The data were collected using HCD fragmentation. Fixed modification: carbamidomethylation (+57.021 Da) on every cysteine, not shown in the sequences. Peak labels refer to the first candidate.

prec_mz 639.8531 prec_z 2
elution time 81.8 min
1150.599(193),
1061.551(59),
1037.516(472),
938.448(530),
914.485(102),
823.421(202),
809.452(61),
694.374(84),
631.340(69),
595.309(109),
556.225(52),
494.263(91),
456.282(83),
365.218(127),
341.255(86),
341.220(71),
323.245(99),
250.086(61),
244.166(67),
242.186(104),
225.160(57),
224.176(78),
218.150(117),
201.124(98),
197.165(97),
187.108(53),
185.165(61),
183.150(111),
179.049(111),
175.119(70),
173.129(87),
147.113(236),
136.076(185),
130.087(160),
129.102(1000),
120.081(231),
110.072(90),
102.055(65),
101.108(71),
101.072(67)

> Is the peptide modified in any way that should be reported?
Yes. Modification list: deamidation on N4.

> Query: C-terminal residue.
It is lysine (K).

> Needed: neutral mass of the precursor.
1277.692 Da = 2 × (m/z − 1.00728).

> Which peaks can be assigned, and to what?
101.11 (a1), 102.06 (imm. E), 120.08 (imm. F), 129.10 (y1-H2O), 130.09 (y1-NH3), 147.11 (y1), 201.12 (y2-NH3), 218.15 (y2), 224.18 (b2-H2O), 225.16 (b2-NH3), 242.19 (b2), 323.25 (b3-H2O), 341.26 (b3), 365.22 (y3), 456.28 (b4), 494.26 (y4), 595.31 (y5), 631.34 (prec-NH3^2), 694.37 (y6), 823.42 (y7), 914.49 (b8), 938.45 (y8), 1037.52 (y9), 1061.55 (b9), 1150.60 (y10)

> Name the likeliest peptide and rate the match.
KLVN[Deamidated]EVTEFAK (firm)

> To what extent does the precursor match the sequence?
Computed m/z 639.8506, giving +3.9 ppm error.

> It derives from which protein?
Albumin (ALB, P02768), residues 65 to 75.